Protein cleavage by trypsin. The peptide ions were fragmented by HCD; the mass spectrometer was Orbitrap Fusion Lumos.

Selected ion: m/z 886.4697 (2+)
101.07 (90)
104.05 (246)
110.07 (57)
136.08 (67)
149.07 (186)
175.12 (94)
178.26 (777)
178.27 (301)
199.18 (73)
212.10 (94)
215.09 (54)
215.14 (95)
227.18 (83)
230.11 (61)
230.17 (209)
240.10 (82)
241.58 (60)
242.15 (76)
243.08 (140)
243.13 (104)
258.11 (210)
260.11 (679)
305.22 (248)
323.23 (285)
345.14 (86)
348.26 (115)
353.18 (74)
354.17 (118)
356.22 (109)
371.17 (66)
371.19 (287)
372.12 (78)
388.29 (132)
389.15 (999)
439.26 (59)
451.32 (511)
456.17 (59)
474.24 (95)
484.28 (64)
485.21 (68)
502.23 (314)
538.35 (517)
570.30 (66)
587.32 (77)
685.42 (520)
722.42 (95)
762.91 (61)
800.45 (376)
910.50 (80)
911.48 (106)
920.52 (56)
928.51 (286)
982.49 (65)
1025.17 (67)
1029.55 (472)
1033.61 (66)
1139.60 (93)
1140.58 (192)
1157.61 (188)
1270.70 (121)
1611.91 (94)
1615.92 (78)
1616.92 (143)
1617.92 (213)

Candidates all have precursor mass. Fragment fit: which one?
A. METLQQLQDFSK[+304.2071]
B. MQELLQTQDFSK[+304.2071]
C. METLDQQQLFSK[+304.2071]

Which one? B, MQELLQTQDFSK[+304.2071]. Per candidate, the matched b and y ions number 5 for A, 11 for B and 3 for C.

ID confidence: firm
Annotation:
101.07	Q immonium
104.05	M immonium
199.18	int. LL-CO
212.10	int. QT-H2O
215.14	int. EL-CO
227.18	int. LL
230.11	int. QT
240.10	int. QE-H2O
242.15	int. LQ
243.08	b2-NH3
243.13	int. EL
258.11	int. QE
260.11	b2
305.22	intact tag
345.14	int. TQD
353.18	int. QEL-H2O
356.22	int. ELL
371.19	int. QEL
372.12	b3-NH3
389.15	b3
451.32	y1
474.24	a4
484.28	int. QELL
485.21	b4-NH3
502.23	b4
538.35	y2
570.30	y7-H2O++
685.42	y3
800.45	y4
910.50	y5-H2O
911.48	y5-NH3
928.51	y5
1029.55	y6
1139.60	y7-H2O
1140.58	y7-NH3
1157.61	y7
1270.70	y8